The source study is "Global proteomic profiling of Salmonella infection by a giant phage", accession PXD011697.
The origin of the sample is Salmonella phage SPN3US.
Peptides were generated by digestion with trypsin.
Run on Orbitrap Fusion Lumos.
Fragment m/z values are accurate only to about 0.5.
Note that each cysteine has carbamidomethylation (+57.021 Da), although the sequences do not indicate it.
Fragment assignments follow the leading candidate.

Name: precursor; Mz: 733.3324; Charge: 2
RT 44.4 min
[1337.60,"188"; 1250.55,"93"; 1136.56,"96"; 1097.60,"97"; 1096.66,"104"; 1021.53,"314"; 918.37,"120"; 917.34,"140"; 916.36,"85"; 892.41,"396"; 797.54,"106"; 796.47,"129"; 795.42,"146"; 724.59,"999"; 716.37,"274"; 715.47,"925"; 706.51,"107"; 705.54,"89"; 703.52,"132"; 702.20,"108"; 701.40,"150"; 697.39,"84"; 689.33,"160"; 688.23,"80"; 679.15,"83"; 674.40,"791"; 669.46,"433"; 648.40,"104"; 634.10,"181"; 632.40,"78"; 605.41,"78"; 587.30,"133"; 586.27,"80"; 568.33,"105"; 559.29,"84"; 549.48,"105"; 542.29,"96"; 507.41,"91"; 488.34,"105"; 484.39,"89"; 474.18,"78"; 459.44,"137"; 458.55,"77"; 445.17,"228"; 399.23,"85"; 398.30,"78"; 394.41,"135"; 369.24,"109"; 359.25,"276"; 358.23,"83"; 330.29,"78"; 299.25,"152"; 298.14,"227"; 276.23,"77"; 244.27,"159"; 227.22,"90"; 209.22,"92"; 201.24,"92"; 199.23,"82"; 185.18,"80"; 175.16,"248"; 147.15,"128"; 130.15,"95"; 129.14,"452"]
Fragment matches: 175.16 y1, 359.25 y3, 488.34 y4, 706.51 y5, 892.41 y7, 1021.53 y8, 1136.56 y9, 1250.55 y10, 1337.60 y11, 669.46 y11 2+, 330.29 b3, 445.17 b4, 689.33 y5-NH3, 199.23 b2-NH3, 724.59 precursor-H2O 2+
Proposed sequence: KSNDEGEW(diox)EALR
P(correct): 0.85
Modifications: dioxidation on W8; Formula: C60H92N18O25; Theoretical neutral mass: 1464.6481 Da; Mass error: +1.5 ppm; Cleavages seen: 9 of 11; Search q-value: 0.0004; Observed mass: 1464.650 Da; Order not fixed by the main ion series: G6-E7, A10-L11